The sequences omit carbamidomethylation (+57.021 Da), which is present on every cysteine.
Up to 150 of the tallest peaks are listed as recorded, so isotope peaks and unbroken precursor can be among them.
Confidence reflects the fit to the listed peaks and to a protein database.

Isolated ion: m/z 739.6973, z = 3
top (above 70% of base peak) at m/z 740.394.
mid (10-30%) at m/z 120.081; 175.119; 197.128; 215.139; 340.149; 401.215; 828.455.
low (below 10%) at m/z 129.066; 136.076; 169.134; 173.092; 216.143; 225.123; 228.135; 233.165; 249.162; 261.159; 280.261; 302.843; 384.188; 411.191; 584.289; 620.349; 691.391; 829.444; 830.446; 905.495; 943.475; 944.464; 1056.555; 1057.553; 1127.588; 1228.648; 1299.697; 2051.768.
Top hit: EIDAMGGLMATAIDHAGIQFR
Confidence: 0.99
Other candidates: nothing close
Modified residues: none
Calculated mass: 2216.0718 Da
Share of listed intensity explained: 45%
Bond coverage: 10 of 20
From protein: tRNA uridine 5-carboxymethylaminomethyl modification enzyme MnmG (mnmG, B4F0D8)
Protein positions: 62-82
Protein's organism: Proteus mirabilis
Precursor neutral mass: 2216.070 Da
Residues whose order the peaks leave open: E1-M5, G6-M9, G17-F20
Peak assignments: 120.081 F immonium, 129.066 internal-AG, 173.092 internal-AT, 175.119 y1, 215.139 a2, 216.143 a2 M+1, 225.123 b2-H2O, 228.135 internal-GGL, 340.149 b3-H2O, 411.191 b4-H2O, 620.349 y5, 691.391 y6, 828.455 y7, 829.444 y16++, 943.475 y8, 1056.555 y9, 1057.553 y9 M+1, 1127.588 y10, 1228.648 y11, 1299.697 y12

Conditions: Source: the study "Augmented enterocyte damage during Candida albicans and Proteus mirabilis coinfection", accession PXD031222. Organisms in this study: Candida albicans and Proteus mirabilis HI4320. Conditions of this sample: strain: HI4320; medium: KBM cell culture medium; treatment: none (unconditioned medium); time: 5 h. Proteolysis: trypsin. MS instrument: Q Exactive HF.